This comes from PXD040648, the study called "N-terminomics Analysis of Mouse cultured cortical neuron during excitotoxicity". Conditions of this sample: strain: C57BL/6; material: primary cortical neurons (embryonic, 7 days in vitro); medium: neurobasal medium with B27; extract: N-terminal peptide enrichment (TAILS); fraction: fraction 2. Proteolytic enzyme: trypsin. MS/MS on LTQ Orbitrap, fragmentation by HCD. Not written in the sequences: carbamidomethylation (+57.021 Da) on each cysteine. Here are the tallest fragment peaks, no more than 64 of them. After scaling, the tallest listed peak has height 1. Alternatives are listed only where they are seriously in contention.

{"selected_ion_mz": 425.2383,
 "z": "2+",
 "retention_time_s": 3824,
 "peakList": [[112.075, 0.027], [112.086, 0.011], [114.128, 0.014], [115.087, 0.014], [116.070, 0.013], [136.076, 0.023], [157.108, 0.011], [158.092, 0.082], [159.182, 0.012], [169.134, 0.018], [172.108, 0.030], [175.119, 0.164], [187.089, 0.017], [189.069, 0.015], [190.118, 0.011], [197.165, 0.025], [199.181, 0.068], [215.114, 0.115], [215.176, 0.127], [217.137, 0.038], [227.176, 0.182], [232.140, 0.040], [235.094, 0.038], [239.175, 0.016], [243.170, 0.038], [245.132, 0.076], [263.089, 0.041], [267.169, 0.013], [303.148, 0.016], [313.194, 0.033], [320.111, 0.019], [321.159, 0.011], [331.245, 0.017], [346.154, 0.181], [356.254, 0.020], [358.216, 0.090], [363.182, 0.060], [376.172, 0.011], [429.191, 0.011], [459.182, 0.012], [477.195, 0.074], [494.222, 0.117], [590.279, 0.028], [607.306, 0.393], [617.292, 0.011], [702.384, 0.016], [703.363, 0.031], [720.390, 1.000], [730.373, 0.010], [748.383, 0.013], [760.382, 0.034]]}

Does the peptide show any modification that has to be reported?
Yes, the peptide has dimethylation on the N-terminus.

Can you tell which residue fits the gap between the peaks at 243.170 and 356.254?
A difference of 113.084 is observed; it matches leucine or isoleucine (L/I), residue mass 113.084.

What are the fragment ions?
m/z 175.119: y1
m/z 232.140: y2
m/z 363.182: y3
m/z 494.222: y4
m/z 607.306: y5
m/z 720.390: y6
m/z 243.170: b2
m/z 356.254: b3
m/z 157.108: y1-18
m/z 158.092: y1-17
m/z 215.114: y2-17
m/z 346.154: y3-17
m/z 477.195: y4-17
m/z 590.279: y5-17
m/z 703.363: y6-17
m/z 215.176: a2
m/z 189.069: int MG
m/z 199.181: int IL-28
m/z 217.137: int LM-28
m/z 227.176: int IL
m/z 235.094: int MM-28
m/z 245.132: int LM
m/z 263.089: int MM
m/z 320.111: int MMG
m/z 358.216: int ILM
m/z 376.172: int LMM
m/z 112.086: immonium R-17

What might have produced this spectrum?
(+28.03)-TILMMGR 90%

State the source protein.
Elongation factor 2 (Eef2, P58252), residues 450 to 456.

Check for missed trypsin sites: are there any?
No missed cleavages.